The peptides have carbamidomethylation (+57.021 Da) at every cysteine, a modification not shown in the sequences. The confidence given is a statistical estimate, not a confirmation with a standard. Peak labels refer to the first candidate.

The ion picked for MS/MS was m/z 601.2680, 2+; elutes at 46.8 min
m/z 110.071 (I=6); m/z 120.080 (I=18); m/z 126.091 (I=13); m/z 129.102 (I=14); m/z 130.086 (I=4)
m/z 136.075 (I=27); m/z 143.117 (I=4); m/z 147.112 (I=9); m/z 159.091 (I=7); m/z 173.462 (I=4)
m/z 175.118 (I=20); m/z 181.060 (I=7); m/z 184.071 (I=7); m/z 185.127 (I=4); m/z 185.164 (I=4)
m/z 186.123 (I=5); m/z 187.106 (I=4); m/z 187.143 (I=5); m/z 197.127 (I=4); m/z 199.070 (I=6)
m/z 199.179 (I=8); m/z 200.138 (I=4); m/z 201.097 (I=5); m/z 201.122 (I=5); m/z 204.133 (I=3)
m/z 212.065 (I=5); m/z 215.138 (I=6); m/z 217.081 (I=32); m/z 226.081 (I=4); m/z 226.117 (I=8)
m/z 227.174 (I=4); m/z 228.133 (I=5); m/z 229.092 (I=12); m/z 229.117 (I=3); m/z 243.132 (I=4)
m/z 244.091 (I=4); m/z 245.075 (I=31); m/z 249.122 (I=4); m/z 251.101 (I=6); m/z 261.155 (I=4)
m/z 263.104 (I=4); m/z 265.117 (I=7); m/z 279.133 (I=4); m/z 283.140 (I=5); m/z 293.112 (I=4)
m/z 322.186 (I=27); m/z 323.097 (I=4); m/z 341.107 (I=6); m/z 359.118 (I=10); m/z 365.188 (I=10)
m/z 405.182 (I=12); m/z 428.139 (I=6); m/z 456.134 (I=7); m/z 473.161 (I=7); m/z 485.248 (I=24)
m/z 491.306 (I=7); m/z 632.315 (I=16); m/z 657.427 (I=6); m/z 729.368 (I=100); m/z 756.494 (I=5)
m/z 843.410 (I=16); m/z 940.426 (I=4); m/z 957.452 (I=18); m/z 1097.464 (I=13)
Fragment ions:
175.118	y1+ +R
322.186	y2+ +F
485.248	y3+ +Y
632.315	y4+ +F
729.368	y5+ +P
365.188	y5++
843.410	y6+ +N
957.452	y7+ +N
245.075	b2+ +DE
359.118	b3+ +N
473.161	b4+ +N
940.426	y7-NH3+
341.107	b3-H2O+
456.134	b4-NH3+
217.081	a2+
201.097	internal NN-CO
226.081	internal EN-H2O
229.092	internal NN
244.091	internal EN
120.080	imm F
136.075	imm Y
Suggested sequence: DENNPFYFR
Confidence: 99%
Modifications: none; Theoretical neutral mass: 1200.5200 Da; Error: +1.2 ppm; Share of listed intensity explained: 61%; Bond coverage: 7 of 8; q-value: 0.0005; Precursor neutral mass: 1200.521 Da; Cleavage: one end was not made by the enzyme; Stretches of unproven order: D1-E2

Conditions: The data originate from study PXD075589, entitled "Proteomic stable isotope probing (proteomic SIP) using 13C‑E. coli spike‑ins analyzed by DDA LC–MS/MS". Recorded for this sample: organism: mouse gut microbiome with Escherichia coli spike-in; material: feces peptides spiked with E. coli peptides; treatment: 13C-labeled E. coli peptide spike-in; dose: 50 atom% 13C. For digestion, trypsin was used. Spectra from Orbitrap Fusion, fragmentation method HCD.